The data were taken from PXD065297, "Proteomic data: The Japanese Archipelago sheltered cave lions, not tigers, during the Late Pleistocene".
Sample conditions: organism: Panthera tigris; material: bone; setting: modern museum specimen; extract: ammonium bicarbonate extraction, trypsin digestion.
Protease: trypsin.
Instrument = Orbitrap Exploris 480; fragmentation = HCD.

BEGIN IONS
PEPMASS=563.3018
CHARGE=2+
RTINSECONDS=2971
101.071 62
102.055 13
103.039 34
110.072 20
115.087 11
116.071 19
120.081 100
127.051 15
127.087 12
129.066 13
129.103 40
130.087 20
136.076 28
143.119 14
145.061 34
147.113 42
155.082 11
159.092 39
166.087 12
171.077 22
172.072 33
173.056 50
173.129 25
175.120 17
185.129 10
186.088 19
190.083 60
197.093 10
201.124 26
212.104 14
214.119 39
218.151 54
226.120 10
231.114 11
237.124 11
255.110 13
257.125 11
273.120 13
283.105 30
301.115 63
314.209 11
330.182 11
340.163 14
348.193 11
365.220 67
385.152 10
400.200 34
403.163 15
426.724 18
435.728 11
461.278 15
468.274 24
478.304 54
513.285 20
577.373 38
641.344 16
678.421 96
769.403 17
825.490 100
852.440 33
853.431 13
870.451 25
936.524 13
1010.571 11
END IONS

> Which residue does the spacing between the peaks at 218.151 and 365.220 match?
They sit 147.069 apart, and that matches phenylalanine (F) (residue mass 147.068).

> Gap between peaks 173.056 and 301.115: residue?
For a gap of 128.059, the match is glutamine (Q), with residue mass 128.059.

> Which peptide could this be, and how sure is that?
DGQFTVLFAK
Conf.: 99%

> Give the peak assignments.
120.081 (imm. F); 825.490 (y7); 678.421 (y6); 365.220 (y3); 301.115 (b3); 101.071 (imm. Q); 478.304 (y4); 218.151 (y2); 173.056 (b2); 147.113 (y1); 129.103 (y1-H2O); 577.373 (y5); 145.061 (a2); 283.105 (b3-H2O); 201.124 (y2-NH3); 468.274 (y8-H2O++); 130.087 (y1-NH3); 186.088 (int(GQ)); 461.278 (y4-NH3); 273.120 (a3); 936.524 (y8-NH3); 348.193 (y3-NH3); 314.209 (int(TVL)); 1010.571 (y9)